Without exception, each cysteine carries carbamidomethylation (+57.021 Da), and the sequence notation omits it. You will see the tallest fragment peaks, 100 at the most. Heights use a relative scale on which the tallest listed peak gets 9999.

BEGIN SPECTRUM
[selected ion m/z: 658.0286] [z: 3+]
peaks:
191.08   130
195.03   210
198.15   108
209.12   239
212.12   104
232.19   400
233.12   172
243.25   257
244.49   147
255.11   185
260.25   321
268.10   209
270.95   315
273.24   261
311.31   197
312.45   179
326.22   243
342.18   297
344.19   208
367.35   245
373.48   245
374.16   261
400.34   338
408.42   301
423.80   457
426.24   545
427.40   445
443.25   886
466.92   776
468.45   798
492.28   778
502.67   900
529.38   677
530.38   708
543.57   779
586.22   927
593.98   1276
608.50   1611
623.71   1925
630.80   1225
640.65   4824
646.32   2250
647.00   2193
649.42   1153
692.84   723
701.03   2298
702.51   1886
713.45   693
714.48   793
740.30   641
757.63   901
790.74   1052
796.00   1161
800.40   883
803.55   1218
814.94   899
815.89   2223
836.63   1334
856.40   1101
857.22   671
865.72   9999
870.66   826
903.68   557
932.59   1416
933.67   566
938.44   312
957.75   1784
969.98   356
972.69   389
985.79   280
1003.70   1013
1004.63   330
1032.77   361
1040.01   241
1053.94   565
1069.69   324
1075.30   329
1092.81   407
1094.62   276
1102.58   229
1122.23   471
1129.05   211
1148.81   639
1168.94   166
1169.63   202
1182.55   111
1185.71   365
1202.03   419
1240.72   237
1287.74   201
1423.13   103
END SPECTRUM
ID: NKTDLINAVAEQADLTKK (prob. 99%)
Elemental formula: C84H146N24O30; Monoisotopic mass: 1971.0637 Da; Error: +0.2 ppm; Share of listed intensity explained: 38%; Backbone bonds with an ion: 11 of 17; Protein match: DNA-binding protein HU (hup, Q99U17); Position in protein: 2-19; Taxon: Staphylococcus aureus; Precursor neutral mass: 1971.064 Da; Residues the ladder does not order: N1-K2, A13-K18
Annotated peaks: {"b2+": 243.25, "b3-H2O+": 326.22, "b3+": 344.19, "b7++": 400.34, "y9++": 502.67, "b12-H2O++": 640.65, "b12++": 649.42, "y13++": 701.03, "y14++": 757.63, "y7+": 803.55, "y15++": 814.94, "y16++": 865.72, "b8+": 870.66, "y8+": 932.59, "y8+ M+1": 933.67, "y9+": 1003.70, "y9+ M+1": 1004.63, "y10+": 1102.58, "b11+": 1169.63, "y12+": 1287.74}

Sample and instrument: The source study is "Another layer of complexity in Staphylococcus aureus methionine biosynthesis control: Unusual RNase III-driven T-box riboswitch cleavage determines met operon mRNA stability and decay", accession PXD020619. The sample was sourced from Staphylococcus aureus subsp. aureus str. Newman. Sample details: strain: Newman; material: cells; medium: chemically defined medium without methionine; treatment: methionine addition after methionine deprivation; dose: 10 mM methionine. The digestion used trypsin. Low-resolution MS/MS; allow 0.5 m/z on fragment masses.